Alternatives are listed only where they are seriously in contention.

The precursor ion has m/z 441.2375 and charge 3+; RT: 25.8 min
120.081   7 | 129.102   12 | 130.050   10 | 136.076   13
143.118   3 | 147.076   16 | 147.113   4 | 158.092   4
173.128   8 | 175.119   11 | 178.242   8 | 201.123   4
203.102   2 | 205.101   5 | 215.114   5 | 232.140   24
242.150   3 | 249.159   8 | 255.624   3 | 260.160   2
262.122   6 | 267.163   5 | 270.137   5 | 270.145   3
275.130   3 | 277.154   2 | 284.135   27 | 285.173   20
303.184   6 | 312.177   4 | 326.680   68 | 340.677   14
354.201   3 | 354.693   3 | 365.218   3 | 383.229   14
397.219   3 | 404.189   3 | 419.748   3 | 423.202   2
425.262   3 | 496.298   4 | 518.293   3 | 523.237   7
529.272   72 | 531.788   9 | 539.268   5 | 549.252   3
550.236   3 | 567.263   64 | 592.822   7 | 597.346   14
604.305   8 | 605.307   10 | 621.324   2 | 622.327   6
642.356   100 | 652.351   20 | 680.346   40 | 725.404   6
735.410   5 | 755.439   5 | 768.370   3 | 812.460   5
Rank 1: KVDWLTEKM(ox)R
Estimated confidence: 30%
Competing matches: other (70%)
Measured neutral mass: 1320.691 Da
Fragment matches:
m/z 158.092: y1-NH3
m/z 175.119: y1
m/z 340.677: y5^2
m/z 365.218: y6-CH4SO^2
m/z 397.219: y6^2
m/z 529.272: b4
m/z 642.356: b5
m/z 680.346: y5
m/z 725.404: b6-H2O

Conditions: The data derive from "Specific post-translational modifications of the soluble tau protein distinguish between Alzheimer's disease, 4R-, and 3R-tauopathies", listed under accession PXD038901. The sample is from Homo sapiens. Conditions of this sample: material: post mortem brain cortex. Peptides were generated by digestion with trypsin. The spectra come from Orbitrap Fusion Lumos, and fragmentation was by HCD.